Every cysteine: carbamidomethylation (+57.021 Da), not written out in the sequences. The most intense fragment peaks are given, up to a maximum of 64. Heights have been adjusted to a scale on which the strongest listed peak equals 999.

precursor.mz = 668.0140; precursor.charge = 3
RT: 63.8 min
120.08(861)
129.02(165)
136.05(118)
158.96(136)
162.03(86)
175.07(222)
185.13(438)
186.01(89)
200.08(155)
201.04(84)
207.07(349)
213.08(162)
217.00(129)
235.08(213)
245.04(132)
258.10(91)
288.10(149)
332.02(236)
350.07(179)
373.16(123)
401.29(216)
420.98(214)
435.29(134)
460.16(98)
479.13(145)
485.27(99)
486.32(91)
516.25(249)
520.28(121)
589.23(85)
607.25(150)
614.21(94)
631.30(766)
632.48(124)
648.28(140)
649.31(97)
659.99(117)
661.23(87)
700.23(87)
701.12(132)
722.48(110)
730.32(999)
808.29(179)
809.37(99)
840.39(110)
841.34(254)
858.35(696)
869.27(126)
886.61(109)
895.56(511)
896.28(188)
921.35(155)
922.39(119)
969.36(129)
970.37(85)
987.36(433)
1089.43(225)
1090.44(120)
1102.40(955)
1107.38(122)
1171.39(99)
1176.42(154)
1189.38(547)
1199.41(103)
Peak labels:
y1 +R: 175.07
y4 +VFV: 520.28
y5 +Q: 648.28
y6 +C: 808.29
y7 +L: 921.35
y9 +PA: 1089.43
y10 +S: 1176.42
y15 2+: 895.56
b2 +VL: 213.08
a2: 185.13
immonium F: 120.08
immonium Y: 136.05
y6 isotope: 809.37
y9 isotope: 1090.44
Possible peptides:
#1 VLPSYHESPALCQVFVR, 0.99
Mods: only the fixed ones
Intensity explained: 25%
Bonds covered: 8 of 16

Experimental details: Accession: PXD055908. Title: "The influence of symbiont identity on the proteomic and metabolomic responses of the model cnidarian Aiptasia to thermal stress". The sample derives from Exaiptasia diaphana. Host fraction separated from symbionts by centrifugation, freeze-dried; proteins from metabolite-extraction pellet by filter-aided prep (SDC, reduction, alkylation, trypsin), C18 desalting; nanoLC C18 gradient, Orbitrap Fusion Lumos DDA top-20 HCD, ion-trap MS2. Sample conditions: material: host tissue fraction (symbionts removed). The digesting enzyme was trypsin. How were the spectra acquired? On Orbitrap Fusion Lumos, using HCD. MS2 resolution: low (0.5 m/z tolerance).